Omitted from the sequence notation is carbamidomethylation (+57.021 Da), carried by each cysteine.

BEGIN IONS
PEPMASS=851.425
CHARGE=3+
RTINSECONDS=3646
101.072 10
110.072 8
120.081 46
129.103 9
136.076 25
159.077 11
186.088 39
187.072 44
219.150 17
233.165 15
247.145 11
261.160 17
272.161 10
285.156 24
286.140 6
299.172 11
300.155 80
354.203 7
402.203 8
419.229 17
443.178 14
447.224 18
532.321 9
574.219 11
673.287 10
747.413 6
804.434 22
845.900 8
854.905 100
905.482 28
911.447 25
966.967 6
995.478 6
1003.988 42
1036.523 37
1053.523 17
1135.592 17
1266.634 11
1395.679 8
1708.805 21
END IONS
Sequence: GELFVGQLPSEEMVMTGSQGATRK (near certain)
Chemical formula: C108H178N30O37S2
Matched intensity: 94%
Bond coverage: 14 of 23
Protein: Nucleolar complex protein 4 homolog (NOC4L, Q9BVI4)
Measured neutral mass: 2551.253 Da
Identified fragments: 532.321 y5; 747.413 y7; 804.434 y8; 905.482 y9; 1036.523 y10; 1135.592 y11; 1266.634 y12; 1395.679 y13; 1708.805 y16; 854.905 y16(2+); 911.447 y17(2+); 1003.988 y19(2+); 1053.523 y20(2+); 187.072 b2; 300.155 b3; 447.224 b4; 129.103 y1-18; 845.900 y16-18(2+); 966.967 y18-17(2+); 995.478 y19-17(2+); 159.077 a2; 272.161 a3; 419.229 a4; 186.088 int. GQ; 219.150 int. FV-28; 233.165 int. LF-28; 247.145 int. FV; 261.160 int. LF; 285.156 int. VGQ; 299.172 int. GQL; 443.178 int. PSEE; 574.219 int. PSEEM; 673.287 int. PSEEMV; 101.072 Q immonium; 120.081 F immonium

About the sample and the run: Organism of origin: Homo sapiens. The sample: strain: HEK293; material: cells; method: SILAC labelling; fraction: 07. Protease for the digest: trypsin. Which fragmentation method? HCD.